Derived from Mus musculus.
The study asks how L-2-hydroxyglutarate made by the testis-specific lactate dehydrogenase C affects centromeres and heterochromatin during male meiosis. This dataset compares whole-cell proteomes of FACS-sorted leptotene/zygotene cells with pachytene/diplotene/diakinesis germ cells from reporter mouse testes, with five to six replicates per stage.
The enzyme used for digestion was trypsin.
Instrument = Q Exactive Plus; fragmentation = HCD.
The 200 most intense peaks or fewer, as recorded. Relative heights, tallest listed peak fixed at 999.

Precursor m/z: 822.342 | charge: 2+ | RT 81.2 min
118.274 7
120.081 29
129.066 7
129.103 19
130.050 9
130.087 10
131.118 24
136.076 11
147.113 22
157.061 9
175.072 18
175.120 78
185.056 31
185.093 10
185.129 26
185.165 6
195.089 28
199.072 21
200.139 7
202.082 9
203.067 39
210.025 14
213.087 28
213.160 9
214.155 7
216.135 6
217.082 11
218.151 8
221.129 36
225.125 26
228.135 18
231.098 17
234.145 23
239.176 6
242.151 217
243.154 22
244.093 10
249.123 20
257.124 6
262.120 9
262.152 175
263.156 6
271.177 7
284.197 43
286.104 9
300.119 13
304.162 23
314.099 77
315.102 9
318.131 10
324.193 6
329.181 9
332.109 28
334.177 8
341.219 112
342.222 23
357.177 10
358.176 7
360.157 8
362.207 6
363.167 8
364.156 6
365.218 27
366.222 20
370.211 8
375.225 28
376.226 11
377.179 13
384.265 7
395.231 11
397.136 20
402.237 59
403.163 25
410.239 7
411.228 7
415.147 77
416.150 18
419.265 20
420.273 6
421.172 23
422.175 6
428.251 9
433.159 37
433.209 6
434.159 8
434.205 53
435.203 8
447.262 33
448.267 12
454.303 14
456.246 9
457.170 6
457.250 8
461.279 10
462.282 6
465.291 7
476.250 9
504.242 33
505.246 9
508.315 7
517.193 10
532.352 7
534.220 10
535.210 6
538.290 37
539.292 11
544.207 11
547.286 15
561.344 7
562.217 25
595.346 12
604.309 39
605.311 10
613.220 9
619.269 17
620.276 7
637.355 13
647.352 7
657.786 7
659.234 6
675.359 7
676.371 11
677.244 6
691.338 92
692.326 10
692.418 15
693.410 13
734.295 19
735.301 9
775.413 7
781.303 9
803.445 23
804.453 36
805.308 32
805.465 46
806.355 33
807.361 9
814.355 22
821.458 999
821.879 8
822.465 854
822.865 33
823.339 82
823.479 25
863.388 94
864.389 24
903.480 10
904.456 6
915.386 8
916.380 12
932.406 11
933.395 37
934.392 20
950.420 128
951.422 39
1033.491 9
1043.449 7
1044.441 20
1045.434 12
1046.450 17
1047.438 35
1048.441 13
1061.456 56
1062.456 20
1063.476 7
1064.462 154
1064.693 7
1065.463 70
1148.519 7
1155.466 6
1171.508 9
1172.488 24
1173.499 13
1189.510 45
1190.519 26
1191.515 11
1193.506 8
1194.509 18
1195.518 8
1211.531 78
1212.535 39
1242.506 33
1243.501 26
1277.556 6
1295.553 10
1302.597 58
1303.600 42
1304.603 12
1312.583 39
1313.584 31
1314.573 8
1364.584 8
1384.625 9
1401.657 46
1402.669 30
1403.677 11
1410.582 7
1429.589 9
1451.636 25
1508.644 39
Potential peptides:
1) DSETFNSGDSGLGDSR - 90%
Elemental formula: C64H98N20O31
Theoretical neutral mass: 1642.6707 Da
Explained intensity: 31%
Cleavages seen: 13 of 15
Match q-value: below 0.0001
Protein match: Caprin-2 (Caprin2, Q05A80)
Taxon: Mus musculus
Observed mass: 1642.669 Da
What each peak is:
imm F: 120.081
a2: 175.072
y1: 175.120
b2-H2O: 185.056
int SE-H2O: 199.072
int NS: 202.082
b2: 203.067
int ET-H2O: 213.087
int SE: 217.082
int TF-CO: 221.129
int GLG: 228.135
int ET: 231.098
int TF: 249.123
int FN: 262.120
y2: 262.152
y2 isotope: 263.156
int SET-H2O: 300.119
b3-H2O: 314.099
b3-H2O isotope: 315.102
int SET: 318.131
b3: 332.109
y3-NH3: 360.157
int TFN: 363.167
y3: 377.179
b4-H2O: 415.147
b4-H2O isotope: 416.150
b4: 433.159
b4 isotope: 434.159
y4: 434.205
y5: 547.286
b5-H2O: 562.217
y6: 604.309
y6 isotope: 605.311
b6-NH3: 677.244
y7: 691.338
b7: 781.303
y9: 863.388
y9 isotope: 864.389
y10-H2O: 932.406
y10-NH3: 933.395
y10-NH3 isotope: 934.392
y10: 950.420
y10 isotope: 951.422
y11-H2O: 1046.450
y11-NH3: 1047.438
y11-NH3 isotope: 1048.441
y11: 1064.462
y11 isotope: 1065.463
y12-NH3: 1194.509
y12-NH3 isotope: 1195.518
y12: 1211.531
y12 isotope: 1212.535
y13-NH3: 1295.553
y13: 1312.583
y13 isotope: 1313.584
Apparently also in the isolation window: IQVLQQQADDAEER/2 at m/z 821.91, with b2 242.151, y2 304.162, b3 341.219, b4 454.303, y4 504.242, y5 619.269, y6 734.295, y9 1061.456, y10 1189.510, y11 1302.597, y12 1401.657